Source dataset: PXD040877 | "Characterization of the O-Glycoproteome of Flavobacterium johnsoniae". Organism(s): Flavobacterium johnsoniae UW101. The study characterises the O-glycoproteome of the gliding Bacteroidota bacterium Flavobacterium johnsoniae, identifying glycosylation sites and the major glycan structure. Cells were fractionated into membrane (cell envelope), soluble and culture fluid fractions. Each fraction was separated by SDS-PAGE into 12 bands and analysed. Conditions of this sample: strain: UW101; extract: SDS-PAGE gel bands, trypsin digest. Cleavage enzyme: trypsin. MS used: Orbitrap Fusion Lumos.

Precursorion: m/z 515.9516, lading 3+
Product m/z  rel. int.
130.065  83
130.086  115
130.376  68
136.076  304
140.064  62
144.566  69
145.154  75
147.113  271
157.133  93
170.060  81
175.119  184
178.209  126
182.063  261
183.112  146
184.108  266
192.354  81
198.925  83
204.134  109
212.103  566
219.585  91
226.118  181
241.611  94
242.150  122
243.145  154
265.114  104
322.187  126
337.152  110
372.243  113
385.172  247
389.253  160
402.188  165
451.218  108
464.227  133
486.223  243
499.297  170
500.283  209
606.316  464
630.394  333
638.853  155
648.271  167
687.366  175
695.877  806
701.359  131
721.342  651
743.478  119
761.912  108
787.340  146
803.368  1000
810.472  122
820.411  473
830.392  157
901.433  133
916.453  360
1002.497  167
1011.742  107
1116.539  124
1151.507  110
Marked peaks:
803.368,b6
695.877,y11²⁺
916.453,b7
630.394,y5
147.113,y1
385.172,b3
500.283,y4-NH3
687.366,y11-NH3²⁺
499.297,y4-H2O
402.188,b6²⁺
389.253,y3
638.853,y10²⁺
242.150,a2
743.478,y6
130.086,y1-NH3
372.243,y6²⁺
Candidate: (ac)-LNDRFDILQNKK
How sure: 90%
Alternatives: none
PTMs: acetylation on the N-terminus; Chemical formula: C68H112N20O21; Calculated monoisotopic mass: 1544.8311 Da; Precursor error: +1.2 ppm; Matched intensity: 39%; Backbone bonds with an ion: 7 of 11; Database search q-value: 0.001